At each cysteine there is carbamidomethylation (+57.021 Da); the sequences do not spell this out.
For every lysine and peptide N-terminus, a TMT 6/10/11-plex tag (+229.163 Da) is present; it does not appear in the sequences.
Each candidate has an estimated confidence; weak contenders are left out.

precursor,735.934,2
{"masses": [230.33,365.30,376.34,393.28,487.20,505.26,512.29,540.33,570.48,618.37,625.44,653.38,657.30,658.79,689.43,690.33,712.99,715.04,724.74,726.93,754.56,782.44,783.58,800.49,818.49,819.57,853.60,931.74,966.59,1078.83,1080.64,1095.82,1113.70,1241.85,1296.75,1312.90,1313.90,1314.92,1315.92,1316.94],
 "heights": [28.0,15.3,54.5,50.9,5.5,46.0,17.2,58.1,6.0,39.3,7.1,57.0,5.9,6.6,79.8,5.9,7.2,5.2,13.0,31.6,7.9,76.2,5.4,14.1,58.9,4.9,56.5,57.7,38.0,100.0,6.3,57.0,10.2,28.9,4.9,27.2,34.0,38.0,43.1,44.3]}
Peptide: YFLEALEK (near certain, 99%)
Calculated mass: 1469.8536 Da; Share of listed intensity explained: 71%; Cleavages seen: 7 of 7; Source protein: Translation machinery-associated protein 46 (PAPYR_2783, A0ABQ8UT89); Species: Paratrimastix pyriformis; Measured neutral mass: 1469.853 Da
Assigned peaks: 1078.83 is y7+ | 689.43 is y4+ | 782.44 is b4+ | 818.49 is y5+ | 540.33 is b2+ | 931.74 is y6+ | 653.38 is b3+ | 853.60 is b5+ | 376.34 is y1+ | 393.28 is b1+ | 505.26 is y2+ | 618.37 is y3+ | 966.59 is b6+ | 726.93 is precursor-H2O++ | 512.29 is a2+ | 365.30 is a1+ | 800.49 is y5-H2O+ | 754.56 is a4+ | 625.44 is a3+ | 690.33 is y4+ 13C | 487.20 is y2-H2O+ | 783.58 is b4+ 13C | 819.57 is y5+ 13C

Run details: The biological source of the sample is Paratrimastix pyriformis. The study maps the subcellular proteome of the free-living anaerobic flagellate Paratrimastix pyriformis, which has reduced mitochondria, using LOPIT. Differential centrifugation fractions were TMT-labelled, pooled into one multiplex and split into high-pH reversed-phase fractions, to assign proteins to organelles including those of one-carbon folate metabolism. Sample conditions: material: cells; tmt channels: differential centrifugation subcellular fractions (LOPIT). The digestion used trypsin. The fragmentation method was CID, and the measurements were made on Orbitrap Fusion. Low-resolution MS/MS; allow 0.5 m/z on fragment masses.